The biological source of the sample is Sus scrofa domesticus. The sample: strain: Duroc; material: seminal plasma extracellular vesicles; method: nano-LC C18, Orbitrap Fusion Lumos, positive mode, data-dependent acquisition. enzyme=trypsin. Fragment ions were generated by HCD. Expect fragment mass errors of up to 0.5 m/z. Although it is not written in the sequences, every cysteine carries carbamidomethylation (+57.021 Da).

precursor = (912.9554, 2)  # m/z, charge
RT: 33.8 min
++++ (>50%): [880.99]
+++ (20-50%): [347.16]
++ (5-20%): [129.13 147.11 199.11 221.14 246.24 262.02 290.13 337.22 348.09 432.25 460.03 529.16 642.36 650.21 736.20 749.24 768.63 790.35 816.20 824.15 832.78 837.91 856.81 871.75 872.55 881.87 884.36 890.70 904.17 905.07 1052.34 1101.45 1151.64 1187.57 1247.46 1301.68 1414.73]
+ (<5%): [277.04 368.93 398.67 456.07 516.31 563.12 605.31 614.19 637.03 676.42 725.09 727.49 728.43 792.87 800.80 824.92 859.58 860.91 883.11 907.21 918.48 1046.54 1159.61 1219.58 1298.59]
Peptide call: CEGLSILNRGSSGM(ox)TVK (prob. 99%)
PTMs: oxidation on M14 | Theoretical neutral mass: 1823.8870 Da | Error: +5.1 ppm | Intensity explained: 26% | Bond coverage: 5 of 16 | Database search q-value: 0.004 | Neutral mass: 1823.896 Da | Order not shown by the fragments: C1-E2, G3-L4, S5-S11, S12-T15
Fragment annotation: 347.16 is y3 or b3 | 904.17 is prec-H2O++ | 432.25 is a4 | 147.11 is y1 | 642.36 is b6-H2O | 460.03 is b4 | 824.15 is y16-H2O++ | 290.13 is b2 | 129.13 is y1-H2O | 246.24 is y2 | 1187.57 is b11 | 529.16 is b5-H2O | 262.02 is a2 | 768.63 is y15++ | 1159.61 is a11